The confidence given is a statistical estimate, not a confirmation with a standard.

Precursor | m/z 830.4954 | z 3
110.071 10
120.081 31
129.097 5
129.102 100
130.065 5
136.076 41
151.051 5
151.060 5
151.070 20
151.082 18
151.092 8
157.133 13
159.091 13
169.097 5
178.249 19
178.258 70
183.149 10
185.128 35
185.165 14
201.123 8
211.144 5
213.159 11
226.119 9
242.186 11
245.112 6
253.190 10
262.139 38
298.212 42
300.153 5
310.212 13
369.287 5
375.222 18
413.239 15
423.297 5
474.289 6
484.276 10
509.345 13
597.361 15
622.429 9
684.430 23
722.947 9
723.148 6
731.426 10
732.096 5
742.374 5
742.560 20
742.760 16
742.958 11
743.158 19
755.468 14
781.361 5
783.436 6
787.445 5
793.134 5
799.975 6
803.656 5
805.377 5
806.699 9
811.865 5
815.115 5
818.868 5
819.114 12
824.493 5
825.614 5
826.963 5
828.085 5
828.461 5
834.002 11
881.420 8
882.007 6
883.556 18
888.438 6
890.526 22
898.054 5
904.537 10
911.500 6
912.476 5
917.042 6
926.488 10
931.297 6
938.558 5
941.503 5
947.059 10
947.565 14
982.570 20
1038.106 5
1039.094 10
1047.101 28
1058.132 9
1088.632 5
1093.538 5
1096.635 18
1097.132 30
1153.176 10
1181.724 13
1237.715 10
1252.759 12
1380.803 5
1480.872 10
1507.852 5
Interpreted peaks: y2 = 262.139; y3 = 375.222; y4 = 474.289; y6 = 684.430; y7 = 755.468; y8 = 883.556; y11 = 1181.724; y12 = 1252.759; y14 = 1480.872; y17(2+) = 890.526; y18(2+) = 947.059; y19(2+) = 982.570; y20(2+) = 1047.101; y21(2+) = 1096.635; y21(3+) = 731.426; y22(2+) = 1153.176; b2 = 185.128; b3 = 298.212; b6 = 597.361; b8 = 824.493; b12 = 1237.715; b15 = 1507.852; b21(2+) = 1058.132; y2-17 = 245.112; y17-17(2+) = 882.007; y18-17(2+) = 938.558; y20-18(2+) = 1038.106; a2 = 157.133; VEA internal = 300.153; PLV internal = 310.212; AIVE internal = 413.239; PLVL internal = 423.297; y18(2+) iso1 = 947.565; y21(2+) iso1 = 1097.132
Proposed peptide: LAIVEALNGKEVAAQVKAPLVLKD
P(correct): 99%
Lower-ranked matches: none
PTMs: none
Calculated mass: 2488.4629 Da
Precursor error: +0.6 ppm
Bonds covered: 17 of 23
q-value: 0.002
Organism: Homo sapiens
Precursor neutral mass: 2488.464 Da

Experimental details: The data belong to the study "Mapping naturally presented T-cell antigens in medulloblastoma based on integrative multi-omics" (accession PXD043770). Organism of origin: Homo sapiens. Sample conditions: material: brain tumor tissue; clinical group: medulloblastoma; extract: HLA class II immunoprecipitation (Tü39 and L243). The workflow contained no protease digestion step. Peptides were fragmented with HCD and the spectra were recorded on Orbitrap Fusion Lumos.